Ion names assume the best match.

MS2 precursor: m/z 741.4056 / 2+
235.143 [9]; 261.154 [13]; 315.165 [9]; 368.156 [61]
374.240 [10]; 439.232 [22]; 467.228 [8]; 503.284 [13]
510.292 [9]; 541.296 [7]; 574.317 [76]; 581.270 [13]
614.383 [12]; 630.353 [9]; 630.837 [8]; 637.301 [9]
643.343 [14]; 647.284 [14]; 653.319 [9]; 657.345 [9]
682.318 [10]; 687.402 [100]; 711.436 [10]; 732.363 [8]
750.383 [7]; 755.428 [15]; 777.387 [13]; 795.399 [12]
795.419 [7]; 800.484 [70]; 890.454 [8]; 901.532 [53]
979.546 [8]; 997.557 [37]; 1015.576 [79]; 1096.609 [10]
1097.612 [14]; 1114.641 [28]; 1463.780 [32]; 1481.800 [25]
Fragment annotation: y2 at 261.15; internal VNT at 315.17; b3 at 368.16; y3 at 374.24; a4 at 439.23; b4 at 467.23; y4 at 503.28; y5 at 574.32; b5 at 581.27; y11-H2O++ at 630.35; y11-NH3++ at 630.84; b6 at 682.32; y6 at 687.40; b7-H2O at 777.39; b7 at 795.40; y7 at 800.48; y8 at 901.53; y9-H2O at 997.56; y9 at 1015.58; y10-NH3 at 1097.61; y10 at 1114.64; parent at 1481.80
Likeliest peptide: FGYVNTLIAEINK
Reliability: very strong
Runners-up: none
PTMs: none | Molecular formula: C69H108N16O20 | Calculated mass: 1480.7926 Da | Explained intensity: 78% | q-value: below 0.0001 | Precursor neutral mass: 1480.797 Da | Order not fixed by the main ion series: F1-Y3, N12-K13

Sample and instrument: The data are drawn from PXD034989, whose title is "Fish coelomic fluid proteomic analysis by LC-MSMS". Proteins were digested with trypsin. For these measurements the instrument was timsTOF Pro.